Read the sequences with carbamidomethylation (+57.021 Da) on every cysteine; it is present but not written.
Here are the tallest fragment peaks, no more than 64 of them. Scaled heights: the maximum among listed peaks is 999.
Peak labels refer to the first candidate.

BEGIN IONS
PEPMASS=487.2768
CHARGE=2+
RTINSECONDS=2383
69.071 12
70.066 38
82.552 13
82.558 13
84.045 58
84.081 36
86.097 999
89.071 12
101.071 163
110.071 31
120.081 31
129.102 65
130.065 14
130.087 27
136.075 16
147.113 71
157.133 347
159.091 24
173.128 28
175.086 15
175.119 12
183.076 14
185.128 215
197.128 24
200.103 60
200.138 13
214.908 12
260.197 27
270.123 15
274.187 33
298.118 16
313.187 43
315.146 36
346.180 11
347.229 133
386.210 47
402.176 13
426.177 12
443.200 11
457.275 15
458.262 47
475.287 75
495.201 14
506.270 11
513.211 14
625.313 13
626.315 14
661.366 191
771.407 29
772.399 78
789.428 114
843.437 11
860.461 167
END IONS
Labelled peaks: immonium L/I = 86.097, a2 = 157.133, b2 = 185.128, y5 = 661.366, y7 = 860.461, immonium Q = 101.071, y3 = 347.229, y6 = 789.428, y6-NH3 = 772.399, y4 = 475.287, y1 = 147.113, y1-H2O = 129.102, int(AQ) = 200.103, immonium Q-NH3 = 84.045, y4-NH3 = 458.262, y6-H2O++ = 386.210, b3 = 313.187, int(QW) = 315.146, immonium K-NH3 = 84.081, y2 = 260.197, y1-NH3 = 130.087, immonium W = 159.091, y4-H2O = 457.275, int(WQS) = 402.176, y7-NH3 = 843.437
Match: IAQWQSLK
Certainty: 99%
Modified residues: none
Formula: C45H72N12O12
Calculated monoisotopic mass: 972.5393 Da
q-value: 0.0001
From protein: Pregnancy zone protein (PZP, P20742)
Protein positions: 174-181
Organism: Homo sapiens
Precursor neutral mass: 972.539 Da

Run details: The origin of the sample is Homo sapiens. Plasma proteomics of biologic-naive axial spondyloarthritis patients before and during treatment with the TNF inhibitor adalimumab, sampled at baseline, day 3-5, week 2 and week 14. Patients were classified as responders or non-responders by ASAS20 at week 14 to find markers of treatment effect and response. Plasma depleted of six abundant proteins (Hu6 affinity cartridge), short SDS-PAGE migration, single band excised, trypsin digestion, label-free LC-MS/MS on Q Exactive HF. Sample conditions: material: depleted plasma; time: baseline; treatment: none (pre-treatment); clinical group: axial spondyloarthritis, responder. Enzymatic digestion was performed using trypsin. These spectra were measured on Q Exactive HF.